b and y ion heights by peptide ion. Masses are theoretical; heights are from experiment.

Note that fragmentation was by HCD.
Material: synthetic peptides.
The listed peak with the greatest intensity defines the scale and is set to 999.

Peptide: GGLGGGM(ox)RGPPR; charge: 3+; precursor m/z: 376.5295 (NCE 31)
115.050	75	b2
175.119	100	y1
228.134	25	b3
369.224	75	y3
422.216	150	y8(2+)
426.246	175	y4
450.727	999	y9(2+)
507.269	50	y10(2+)

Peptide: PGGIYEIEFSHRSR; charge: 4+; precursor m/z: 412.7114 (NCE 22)
212.103	40	b3
278.159	10	y4(2+)
321.675	30	y5(2+)
325.187	240	b4
344.518	130	y8(3+)
395.209	350	y6(2+)
459.731	999	y7(2+)
488.250	230	b5
516.273	689	y8(2+)
580.794	190	y9(2+)
617.293	340	b6
730.377	40	b7

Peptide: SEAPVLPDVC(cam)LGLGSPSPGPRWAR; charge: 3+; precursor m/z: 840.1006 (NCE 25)
175.119	10	y1
217.082	260	b2
288.119	120	b3
385.172	30	b4
484.240	60	b5
584.305	10	y11(2+)
597.324	100	b6
669.357	20	y13(2+)
805.915	30	y15(2+)
855.449	80	y16(2+)
912.962	20	y17(2+)
961.489	999	y18(2+)
1018.031	180	y19(2+)
1067.565	70	y20(2+)
1116.091	340	y21(2+)
1151.610	70	y22(2+)

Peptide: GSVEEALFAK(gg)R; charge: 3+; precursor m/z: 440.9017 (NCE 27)
145.061	130	b2
175.119	70	y1
244.129	20	b3
244.651	20	y3(2+)
318.185	210	y4(2+)
373.172	20	b4
374.727	70	y5(2+)
410.245	30	y6(2+)
417.257	190	y2
474.767	40	y7(2+)
488.294	639	y3
502.214	30	b5
539.288	70	y8(2+)
573.251	80	b6
588.822	50	y9(2+)
635.362	999	y4
686.336	20	b7
748.446	250	y5
819.484	180	y6
948.526	130	y7
1077.569	30	y8

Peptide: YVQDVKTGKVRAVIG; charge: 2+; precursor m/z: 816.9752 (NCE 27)
263.139	194	b2
391.198	333	b3
506.225	527	b4
564.367	361	y11(2+)
605.293	194	b5
637.864	166	b11(2+)
685.909	666	y13(2+)
722.917	943	b13(2+)
735.444	194	y14(2+)
779.459	999	b14(2+)
799.515	361	y8
834.436	222	b7
900.562	777	y9
1028.657	749	y10
1127.726	194	y11
1242.753	278	y12

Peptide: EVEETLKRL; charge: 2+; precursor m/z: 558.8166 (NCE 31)
132.102	130	y1
229.118	170	b2
288.203	110	y2
416.298	170	y3
444.761	330	y7(2+)
493.269	300	b8(2+)
494.295	300	y8(2+)
529.382	280	y4
630.430	420	y5
759.472	509	y6
888.515	999	y7

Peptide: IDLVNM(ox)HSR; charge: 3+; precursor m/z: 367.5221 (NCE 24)
175.119	90	y1
200.109	10	y3(2+)
229.118	729	b2
262.151	170	y2
273.626	20	y4(2+)
330.648	380	y5(2+)
342.202	20	b3
380.182	619	y6(2+)
399.210	220	y3
436.724	579	y7(2+)
494.237	999	y8(2+)
546.245	150	y4
660.288	829	y5
759.357	330	y6

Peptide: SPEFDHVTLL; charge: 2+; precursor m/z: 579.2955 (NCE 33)
132.102	999	y1
185.092	841	b2
245.186	789	y2
314.135	355	b3
357.148	342	b6(2+)
406.682	250	b7(2+)
535.779	197	y9(2+)
576.230	118	b5
713.289	868	b6
812.357	381	b7
913.405	697	b8
973.499	197	y8
1026.489	237	b9

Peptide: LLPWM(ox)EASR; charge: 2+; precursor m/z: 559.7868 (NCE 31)
227.175	60	b2
333.188	20	y3
398.176	50	y6(2+)
446.703	999	y7(2+)
462.231	40	y4
503.245	30	y8(2+)
609.266	140	y5
795.345	110	y6
892.398	280	y7

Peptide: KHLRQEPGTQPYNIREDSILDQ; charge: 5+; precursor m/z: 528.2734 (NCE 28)
147.076	789	y1
262.103	519	y2
266.161	40	b2
349.861	90	b9(3+)
375.187	50	y3
392.548	40	b10(3+)
396.727	70	b6(2+)
473.764	200	b8(2+)
488.241	100	y8(2+)
524.288	709	b9(2+)
544.783	80	y9(2+)
588.318	999	b10(2+)
636.844	50	b11(2+)
683.336	40	y11(2+)
688.352	160	b17(3+)
717.363	859	b18(3+)
718.376	200	b12(2+)
731.862	150	y12(2+)
755.057	200	b19(3+)
792.448	90	b6
975.474	120	y8
1075.541	140	b18(2+)
1088.558	120	y9
1202.601	60	y10

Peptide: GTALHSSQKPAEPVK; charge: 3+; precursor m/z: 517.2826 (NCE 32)
147.113	280	y1
159.076	180	b2
230.114	50	b3
246.181	30	y2
320.687	390	y6(2+)
343.198	20	b4
343.234	390	y3
384.734	40	y7(2+)
455.741	30	b9(2+)
472.277	40	y4
480.257	130	b5
492.280	40	y9(2+)
504.267	40	b10(2+)
535.796	160	y10(2+)
539.786	20	b11(2+)
543.314	90	y5
567.289	80	b6
604.325	699	y11(2+)
640.366	999	y6
652.833	80	b13(2+)
654.321	70	b7
660.867	220	y12(2+)
696.386	420	y13(2+)
702.367	80	b14(2+)
768.461	70	y7
782.379	180	b8
896.520	20	y8
910.474	50	b9
983.552	60	y9
1070.584	90	y10

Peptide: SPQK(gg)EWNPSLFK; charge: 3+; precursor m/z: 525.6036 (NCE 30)
147.113	70	y1
185.092	110	b2
278.148	10	b4(2+)
294.181	140	y2
296.179	320	y5(2+)
313.151	20	b3
342.669	10	b5(2+)
353.200	20	y6(2+)
407.265	80	y3
435.709	40	b6(2+)
446.240	20	y7(2+)
492.730	50	b7(2+)
494.297	130	y4
541.257	10	b8(2+)
555.289	40	b4
591.350	999	y5
631.830	20	y9(2+)
641.315	10	b10(2+)
684.331	100	b5
705.393	160	y6
744.386	30	y11(2+)
870.410	70	b6
891.472	50	y7
984.453	40	b7
1020.515	20	y8

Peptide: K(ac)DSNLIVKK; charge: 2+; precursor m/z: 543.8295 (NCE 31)
147.113	410	y1
275.208	679	y2
286.140	639	b2
373.172	200	b3
374.276	549	y3
401.263	50	y7(2+)
470.777	20	b8(2+)
487.215	160	b4
487.360	250	y4
600.299	529	b5
600.444	120	y5
713.383	210	b6
714.487	140	y6
801.519	999	y7
812.451	80	b7
916.546	729	y8

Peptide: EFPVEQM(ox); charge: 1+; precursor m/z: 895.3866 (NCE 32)
166.053	659	y1
277.118	240	b2
294.112	360	y2
374.171	130	b3
423.154	130	y3
473.239	60	b4
522.223	40	y4
619.276	999	y5